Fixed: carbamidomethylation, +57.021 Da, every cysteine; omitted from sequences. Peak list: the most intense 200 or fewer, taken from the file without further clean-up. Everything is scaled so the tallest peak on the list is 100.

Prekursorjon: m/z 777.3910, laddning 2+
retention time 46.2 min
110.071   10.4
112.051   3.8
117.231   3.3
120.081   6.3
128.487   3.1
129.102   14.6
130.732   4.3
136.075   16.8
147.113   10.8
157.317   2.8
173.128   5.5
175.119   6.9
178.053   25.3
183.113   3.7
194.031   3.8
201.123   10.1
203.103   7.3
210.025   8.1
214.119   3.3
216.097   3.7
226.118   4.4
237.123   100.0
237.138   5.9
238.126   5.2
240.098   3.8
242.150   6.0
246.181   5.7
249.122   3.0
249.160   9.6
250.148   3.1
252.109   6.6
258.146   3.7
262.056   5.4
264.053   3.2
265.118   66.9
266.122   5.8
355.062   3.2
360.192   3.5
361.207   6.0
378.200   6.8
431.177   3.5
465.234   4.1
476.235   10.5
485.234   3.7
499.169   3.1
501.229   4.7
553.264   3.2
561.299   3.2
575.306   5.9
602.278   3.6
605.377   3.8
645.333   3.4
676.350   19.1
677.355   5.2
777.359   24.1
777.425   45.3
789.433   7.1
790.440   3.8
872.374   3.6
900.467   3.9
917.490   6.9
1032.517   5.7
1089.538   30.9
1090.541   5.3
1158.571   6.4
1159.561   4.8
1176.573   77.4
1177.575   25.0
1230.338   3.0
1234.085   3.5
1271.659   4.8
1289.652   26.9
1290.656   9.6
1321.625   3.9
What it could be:
1) TYISGDQLTVDDVK (almost certain, 99%)
Mods: none
Theoretical neutral mass: 1552.7621 Da
Error: +3.5 ppm
Backbone bonds with an ion: 12 of 13
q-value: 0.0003
Taxon: Brassica napus
Residues whose order the peaks leave open: T1-Y2
Marked peaks: 237.123 a2+, 1176.573 y11+, 265.118 b2+, 1089.538 y10+, 1289.652 y12+, 1177.575 y11+ isotope, 676.350 y6+, 136.075 Y immonium, 129.102 y1-H2O+, 147.113 y1+, 476.235 y4+, 201.123 IS internal, 1290.656 y12+ isotope, 789.433 y7+, 917.490 y8+, 378.200 b3+, 1158.571 y11-H2O+, 242.150 QL internal, 361.207 y3+, 575.306 y5+, 266.122 b2+ isotope, 1032.517 y9+, 246.181 y2+, 173.128 IS-CO internal, 1090.541 y10+ isotope, 677.355 y6+ isotope, 238.126 a2+ isotope, 465.234 b4+, 900.467 y8-NH3+, 790.440 y7+ isotope, 183.113 IS-H2O internal, 258.146 ISG internal, 431.177 TVDD internal, 360.192 b3-H2O+, 645.333 y12++

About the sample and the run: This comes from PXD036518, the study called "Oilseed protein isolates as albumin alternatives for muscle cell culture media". Enzyme: trypsin. Precursors were fragmented using HCD; instrument: Orbitrap Exploris 480.